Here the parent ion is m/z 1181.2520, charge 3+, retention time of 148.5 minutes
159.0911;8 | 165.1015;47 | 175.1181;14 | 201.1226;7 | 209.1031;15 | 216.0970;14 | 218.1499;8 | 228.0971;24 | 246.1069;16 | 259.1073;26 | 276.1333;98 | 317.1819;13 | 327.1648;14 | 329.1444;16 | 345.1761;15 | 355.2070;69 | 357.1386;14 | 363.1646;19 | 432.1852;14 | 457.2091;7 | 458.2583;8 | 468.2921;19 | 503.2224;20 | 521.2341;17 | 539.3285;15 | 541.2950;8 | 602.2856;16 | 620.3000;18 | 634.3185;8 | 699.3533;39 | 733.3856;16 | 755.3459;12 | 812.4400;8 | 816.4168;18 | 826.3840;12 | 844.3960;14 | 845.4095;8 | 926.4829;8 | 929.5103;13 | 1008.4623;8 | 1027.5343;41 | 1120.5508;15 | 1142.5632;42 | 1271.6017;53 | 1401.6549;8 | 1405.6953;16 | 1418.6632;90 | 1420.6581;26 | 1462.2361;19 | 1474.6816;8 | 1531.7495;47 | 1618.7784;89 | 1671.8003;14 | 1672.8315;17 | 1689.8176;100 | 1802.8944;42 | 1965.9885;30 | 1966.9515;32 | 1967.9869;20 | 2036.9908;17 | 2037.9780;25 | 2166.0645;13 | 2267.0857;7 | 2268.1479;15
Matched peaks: 201.1226 y2-NH3, 209.1031 HA internal, 216.0970 TN internal, 218.1499 y2, 259.1073 b2-NH3, 276.1333 b2, 329.1444 QEA internal, 355.2070 y3, 468.2921 y4, 539.3285 y5, 699.3533 y6, 812.4400 y7, 926.4829 y8, 1027.5343 y9, 1142.5632 y10, 1271.6017 y11, 1401.6549 y12-NH3, 1418.6632 y12, 1531.7495 y13, 1689.8176 b31-NH3²⁺
Putative IDs:
1. FQTSAIMALQEASEAYLVGLFEDTNLC(cam)AIHAK [high]
Modified residues: carbamidomethylation on C27 | Molecular formula: C157H245N39O50S2 | Theoretical neutral mass: 3540.7269 Da | Matched intensity: 47% | Cleavages seen: 13 of 31 | Measured neutral mass: 3540.734 Da | Order not shown by the fragments: F1-Q2, T3-G19, A31-K32

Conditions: Protease: trypsin. Data acquired on Q Exactive.